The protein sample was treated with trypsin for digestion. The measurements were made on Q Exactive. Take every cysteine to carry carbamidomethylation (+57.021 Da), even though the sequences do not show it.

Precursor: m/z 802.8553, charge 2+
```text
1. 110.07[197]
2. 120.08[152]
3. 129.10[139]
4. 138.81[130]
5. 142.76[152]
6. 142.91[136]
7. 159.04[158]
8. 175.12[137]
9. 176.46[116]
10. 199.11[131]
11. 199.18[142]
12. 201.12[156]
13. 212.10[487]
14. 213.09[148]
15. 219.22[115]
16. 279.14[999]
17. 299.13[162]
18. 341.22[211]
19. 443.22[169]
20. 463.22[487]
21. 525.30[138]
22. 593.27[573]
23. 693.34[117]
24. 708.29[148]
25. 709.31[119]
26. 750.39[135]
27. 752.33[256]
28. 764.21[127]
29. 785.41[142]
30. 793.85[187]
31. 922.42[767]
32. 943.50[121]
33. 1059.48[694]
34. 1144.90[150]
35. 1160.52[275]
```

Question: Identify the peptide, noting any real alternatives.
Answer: TPDMTHTIDGEMTR
Assignment confidence: 0.99

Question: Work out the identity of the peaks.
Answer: y1 +R (175.12) | y5 (593.27) | y6 +D (708.29) | y8 +TI (922.42) | y9 +H (1059.48) | y10 +T (1160.52) | y13^2 +PDM (752.33) | b2 +TP (199.11) | precursor-H2O^2 (793.85) | H immonium (110.07)

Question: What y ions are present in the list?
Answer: y1, y5, y6, y8, y9, y10 and y13.

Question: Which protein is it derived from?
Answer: Alpha-acetolactate decarboxylase (alsD, M9TJ00), residues 97 to 110; it is shared, with other genes numbering 1.